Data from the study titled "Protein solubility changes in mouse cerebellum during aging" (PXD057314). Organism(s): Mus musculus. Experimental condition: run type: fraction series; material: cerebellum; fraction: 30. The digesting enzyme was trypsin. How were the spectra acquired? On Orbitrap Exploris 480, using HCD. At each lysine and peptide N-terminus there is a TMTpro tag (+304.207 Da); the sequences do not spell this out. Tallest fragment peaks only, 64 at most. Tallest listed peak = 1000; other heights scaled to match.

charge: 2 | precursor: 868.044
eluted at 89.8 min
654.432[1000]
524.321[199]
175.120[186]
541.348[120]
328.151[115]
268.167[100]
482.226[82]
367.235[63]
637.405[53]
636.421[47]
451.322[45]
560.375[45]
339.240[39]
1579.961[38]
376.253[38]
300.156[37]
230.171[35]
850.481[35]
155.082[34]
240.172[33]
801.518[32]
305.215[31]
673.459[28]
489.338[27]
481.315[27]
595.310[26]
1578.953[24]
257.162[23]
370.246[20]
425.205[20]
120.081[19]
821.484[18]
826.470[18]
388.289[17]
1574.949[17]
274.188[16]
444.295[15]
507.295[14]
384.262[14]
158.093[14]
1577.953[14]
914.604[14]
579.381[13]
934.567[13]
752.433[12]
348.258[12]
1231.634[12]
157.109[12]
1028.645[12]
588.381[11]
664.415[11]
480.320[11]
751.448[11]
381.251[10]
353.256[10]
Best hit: ALALQLNQQK
Est. probability: 90%
Chemical formula: C65[13C]14H137N17[15N]4O21; Calculated mass: 1734.0649 Da; Share of listed intensity explained: 11%; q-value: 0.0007; Protein match: Dystonin (Dst, Q91ZU6); Species: Mus musculus; Observed mass: 1734.073 Da; Order taken from the database: none
Assigned peaks:
654.432[1000] unassigned
524.321[199] unassigned
175.120[186] unassigned
541.348[120] unassigned
328.151[115] unassigned
268.167[100] unassigned
482.226[82] unassigned
367.235[63] unassigned
637.405[53] unassigned
636.421[47] unassigned
451.322[45] y1
560.375[45] b3
339.240[39] unassigned
1579.961[38] unassigned
376.253[38] b1
300.156[37] unassigned
230.171[35] unassigned
850.481[35] unassigned
155.082[34] unassigned
240.172[33] unassigned
801.518[32] b5
305.215[31] cleaved tag
673.459[28] b4
489.338[27] b2
481.315[27] unassigned
595.310[26] unassigned
1578.953[24] unassigned
257.162[23] unassigned
370.246[20] unassigned
425.205[20] unassigned
120.081[19] unassigned
821.484[18] y4
826.470[18] unassigned
388.289[17] unassigned
1574.949[17] unassigned
274.188[16] unassigned
444.295[15] unassigned
507.295[14] unassigned
384.262[14] unassigned
158.093[14] unassigned
1577.953[14] unassigned
914.604[14] b6
579.381[13] y2
934.567[13] y5
752.433[12] unassigned
348.258[12] a1
1231.634[12] unassigned
157.109[12] unassigned
1028.645[12] b7
588.381[11] unassigned
664.415[11] unassigned
480.320[11] unassigned
751.448[11] unassigned
381.251[10] unassigned
353.256[10] unassigned